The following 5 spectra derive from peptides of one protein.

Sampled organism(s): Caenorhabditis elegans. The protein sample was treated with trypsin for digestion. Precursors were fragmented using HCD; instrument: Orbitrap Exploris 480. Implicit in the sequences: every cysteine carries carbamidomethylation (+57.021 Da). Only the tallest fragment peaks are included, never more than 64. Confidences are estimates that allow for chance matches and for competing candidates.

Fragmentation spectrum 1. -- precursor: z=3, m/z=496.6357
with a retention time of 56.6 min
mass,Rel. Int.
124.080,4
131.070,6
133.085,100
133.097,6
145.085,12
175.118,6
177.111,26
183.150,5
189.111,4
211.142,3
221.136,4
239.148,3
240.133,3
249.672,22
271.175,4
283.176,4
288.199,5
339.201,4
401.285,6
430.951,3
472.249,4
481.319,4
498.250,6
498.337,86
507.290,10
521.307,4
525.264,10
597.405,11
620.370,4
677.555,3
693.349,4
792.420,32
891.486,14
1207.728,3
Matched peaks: 175.118: y1 | 183.150: internal PI-CO | 211.142: internal PI | 240.133: internal APA | 249.672: y4^2 | 271.175: y2-NH3 | 288.199: y2 | 401.285: y3 | 498.337: y4 | 507.290: b6 | 521.307: internal PAPAAL | 525.264: internal PAALGD | 597.405: y5 | 620.370: b7 | 792.420: b9 | 891.486: b10
Call: VPAPAALGDVVPIIR
Certainty: almost certain, 99%

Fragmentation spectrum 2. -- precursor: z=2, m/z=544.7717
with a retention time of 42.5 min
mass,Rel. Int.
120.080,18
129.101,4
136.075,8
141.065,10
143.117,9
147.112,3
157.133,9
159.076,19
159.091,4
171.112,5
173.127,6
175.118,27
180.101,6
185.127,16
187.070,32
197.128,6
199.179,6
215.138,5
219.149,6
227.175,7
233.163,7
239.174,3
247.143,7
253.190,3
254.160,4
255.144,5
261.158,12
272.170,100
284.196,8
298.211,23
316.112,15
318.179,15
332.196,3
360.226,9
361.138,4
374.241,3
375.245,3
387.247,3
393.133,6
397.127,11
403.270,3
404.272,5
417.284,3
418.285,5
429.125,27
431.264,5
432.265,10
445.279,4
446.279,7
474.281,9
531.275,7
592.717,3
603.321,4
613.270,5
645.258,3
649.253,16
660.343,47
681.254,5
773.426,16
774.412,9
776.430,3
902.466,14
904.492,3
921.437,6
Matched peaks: 159.076: a2 | 159.091: W immonium | 175.118: y1 | 187.070: b2 | 316.112: b3 | 474.281: y3 | 603.321: y4 | 660.343: y5 | 773.426: y6 | 902.466: y7
Call: GEEIGEWLR
Certainty: almost certain, 99%

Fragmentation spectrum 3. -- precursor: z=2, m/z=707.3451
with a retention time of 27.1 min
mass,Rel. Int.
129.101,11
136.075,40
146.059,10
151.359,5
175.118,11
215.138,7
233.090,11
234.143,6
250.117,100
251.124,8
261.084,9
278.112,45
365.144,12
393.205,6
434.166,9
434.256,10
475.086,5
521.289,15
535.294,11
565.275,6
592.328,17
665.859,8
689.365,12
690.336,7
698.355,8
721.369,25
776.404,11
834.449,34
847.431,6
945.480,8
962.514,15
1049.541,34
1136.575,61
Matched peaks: 129.101: y1-H2O | 136.075: Y immonium | 234.143: y2 | 250.117: a2 | 261.084: b2-NH3 | 278.112: b2 | 365.144: b3 | 434.166: b4-H2O | 434.256: y4 | 521.289: y5 | 592.328: y6 | 721.369: y7 | 834.449: y8 | 945.480: y9-NH3 | 962.514: y9 | 1049.541: y10 | 1136.575: y11
Call: NYSSQLEASSLSK
Certainty: almost certain, 99%

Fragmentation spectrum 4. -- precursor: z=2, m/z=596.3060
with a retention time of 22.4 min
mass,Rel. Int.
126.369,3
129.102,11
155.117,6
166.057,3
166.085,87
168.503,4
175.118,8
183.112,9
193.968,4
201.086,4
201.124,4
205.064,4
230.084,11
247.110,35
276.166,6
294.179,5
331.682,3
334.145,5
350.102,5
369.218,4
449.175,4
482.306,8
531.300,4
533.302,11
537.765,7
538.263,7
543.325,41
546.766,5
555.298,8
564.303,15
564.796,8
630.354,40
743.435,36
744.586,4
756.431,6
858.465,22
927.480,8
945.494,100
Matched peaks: 175.118: y1 | 183.112: b2-CH4SO | 201.124: internal LS | 247.110: b2 | 276.166: y2 | 334.145: b3 | 350.102: internal M[Oxidation]SD | 449.175: b4 | 537.765: y10-H2O^2 | 538.263: y10-NH3^2 | 543.325: y5 | 546.766: y10^2 | 564.303: precursor-CH4SO^2 | 630.354: y6 | 743.435: y7 | 858.465: y8 | 927.480: y9-H2O | 945.494: y9
Call: VM[Oxidation]SDLSPAVTR
Certainty: almost certain, 99%

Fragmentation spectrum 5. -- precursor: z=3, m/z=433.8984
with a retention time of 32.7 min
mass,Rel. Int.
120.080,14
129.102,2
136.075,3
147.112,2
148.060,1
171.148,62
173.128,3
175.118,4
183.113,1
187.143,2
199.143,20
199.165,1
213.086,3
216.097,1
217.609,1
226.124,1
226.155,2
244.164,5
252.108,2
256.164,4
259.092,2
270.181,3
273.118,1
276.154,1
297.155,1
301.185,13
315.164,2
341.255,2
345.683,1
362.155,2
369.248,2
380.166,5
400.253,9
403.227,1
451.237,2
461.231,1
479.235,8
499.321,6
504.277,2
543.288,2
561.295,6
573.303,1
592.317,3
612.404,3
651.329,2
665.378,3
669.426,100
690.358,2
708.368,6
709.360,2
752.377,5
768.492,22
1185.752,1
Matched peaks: 120.080: F immonium | 175.118: y1 | 252.108: b2 | 273.118: y2-NH3 | 345.683: y6-H2O^2 | 362.155: b3-H2O | 380.166: b3 | 403.227: y3 | 451.237: a4 | 479.235: b4 | 504.277: y4 | 543.288: y5-H2O | 561.295: y5 | 573.303: y10-NH3^2 | 592.317: b5 | 690.358: y6-H2O | 708.368: y6
Call: HNQVLFGTIDR
Certainty: almost certain, 99%

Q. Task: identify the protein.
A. Nuclear pore complex protein Nup98-Nup96 (npp-10, G5EEH9).